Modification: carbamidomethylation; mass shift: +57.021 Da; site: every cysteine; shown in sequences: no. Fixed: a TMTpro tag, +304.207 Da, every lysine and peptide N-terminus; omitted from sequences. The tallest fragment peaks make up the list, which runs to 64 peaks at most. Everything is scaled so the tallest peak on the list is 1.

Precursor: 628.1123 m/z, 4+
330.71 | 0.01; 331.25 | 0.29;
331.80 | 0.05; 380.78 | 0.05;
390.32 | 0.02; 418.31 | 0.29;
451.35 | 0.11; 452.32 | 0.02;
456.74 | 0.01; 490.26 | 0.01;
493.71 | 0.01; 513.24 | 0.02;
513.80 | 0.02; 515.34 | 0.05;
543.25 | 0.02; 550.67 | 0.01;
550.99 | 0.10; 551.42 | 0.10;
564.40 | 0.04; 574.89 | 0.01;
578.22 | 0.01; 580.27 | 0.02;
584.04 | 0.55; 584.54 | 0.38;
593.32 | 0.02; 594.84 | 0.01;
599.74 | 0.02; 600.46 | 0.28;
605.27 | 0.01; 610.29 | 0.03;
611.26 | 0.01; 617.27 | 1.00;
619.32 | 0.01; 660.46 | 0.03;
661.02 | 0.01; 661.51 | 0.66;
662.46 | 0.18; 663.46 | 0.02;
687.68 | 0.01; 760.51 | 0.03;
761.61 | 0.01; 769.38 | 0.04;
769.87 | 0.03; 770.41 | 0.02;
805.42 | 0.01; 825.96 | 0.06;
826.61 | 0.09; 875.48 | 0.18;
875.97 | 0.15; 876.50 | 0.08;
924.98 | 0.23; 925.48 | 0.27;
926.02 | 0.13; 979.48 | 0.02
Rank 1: HNVDAAIYFSDIVVPLK
Estimated probability: 99%
Modified residues: only the fixed ones
Calculated monoisotopic mass: 2508.4237 Da
Mass error: -1.5 ppm
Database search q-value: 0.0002
Source protein: Uroporphyrinogen decarboxylase (hemE, A0A291QHD5)
Residues: 79-95
Species: Streptomyces formicae
Peaks accounted for: y3 = 661.51, y3(2+) = 331.25, b14(2+) = 925.48, b13(2+) = 875.48, y3 13C = 662.46, y1 = 451.35, y4(2+) = 380.78, y2 = 564.40, b11(2+) = 769.38, y4 = 760.51, b7(2+) = 513.24, y1 13C = 452.32, y4 13C = 761.61

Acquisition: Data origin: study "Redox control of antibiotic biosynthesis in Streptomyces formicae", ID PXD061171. Taxonomy: Streptomyces formicae. The sample: material: whole-cell biomass; medium: SFM agar; time: 5 days growth. Protein cleavage by trypsin. The instrument was Orbitrap Eclipse, and the fragmentation method was CID. The fragment scans are low resolution (about ±0.5 m/z).